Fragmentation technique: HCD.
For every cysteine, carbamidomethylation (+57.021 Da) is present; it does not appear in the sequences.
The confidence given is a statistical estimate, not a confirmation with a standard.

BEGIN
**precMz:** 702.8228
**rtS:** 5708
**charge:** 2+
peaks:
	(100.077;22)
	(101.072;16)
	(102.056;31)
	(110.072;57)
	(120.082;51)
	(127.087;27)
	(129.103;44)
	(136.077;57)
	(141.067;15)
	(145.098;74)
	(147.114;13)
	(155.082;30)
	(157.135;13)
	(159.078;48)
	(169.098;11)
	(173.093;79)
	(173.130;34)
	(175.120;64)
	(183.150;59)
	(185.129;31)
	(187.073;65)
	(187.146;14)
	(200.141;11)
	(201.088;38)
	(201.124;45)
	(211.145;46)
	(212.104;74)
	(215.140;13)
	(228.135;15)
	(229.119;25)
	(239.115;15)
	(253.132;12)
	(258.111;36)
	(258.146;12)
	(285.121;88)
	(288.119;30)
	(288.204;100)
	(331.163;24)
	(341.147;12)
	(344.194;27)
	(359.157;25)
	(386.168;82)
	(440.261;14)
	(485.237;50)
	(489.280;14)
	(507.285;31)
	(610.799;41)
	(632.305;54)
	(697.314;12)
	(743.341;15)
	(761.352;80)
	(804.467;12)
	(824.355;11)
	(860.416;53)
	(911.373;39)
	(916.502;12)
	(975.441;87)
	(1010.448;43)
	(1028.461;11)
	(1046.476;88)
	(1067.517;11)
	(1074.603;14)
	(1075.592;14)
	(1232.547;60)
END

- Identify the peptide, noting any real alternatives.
  ATGEADVEFVTHE
Reliability: confident

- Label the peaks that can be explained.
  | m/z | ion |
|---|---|
| 285.121 | y2 |
| 386.168 | y3 |
| 485.237 | y4 |
| 632.305 | y5 |
| 761.352 | y6 |
| 860.416 | y7 |
| 975.441 | y8 |
| 1046.476 | y9 |
| 1232.547 | y11 |
| 173.093 | b2 |
| 359.157 | b4 |
| 743.341 | y6-H2O |
| 155.082 | b2-H2O |
| 212.104 | b3-H2O |
| 341.147 | b4-H2O |
| 145.098 | a2 |
| 331.163 | a4 |
| 141.067 | int. TG-H2O |
| 159.078 | int. TG |
| 173.130 | int. VT-CO |
| 187.073 | int. GE |
| 201.088 | int. EA |
| 201.124 | int. VT |
| 229.119 | int. VE |
| 239.115 | int. TH |
| 258.111 | int. GEA |
| 288.119 | int. TGE |
| 102.056 | imm E |
| 110.072 | imm H |
| 120.082 | imm F |

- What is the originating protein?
  Heterogeneous nuclear ribonucleoprotein H3 (HNRNPH3, P31942), residues 233 to 245.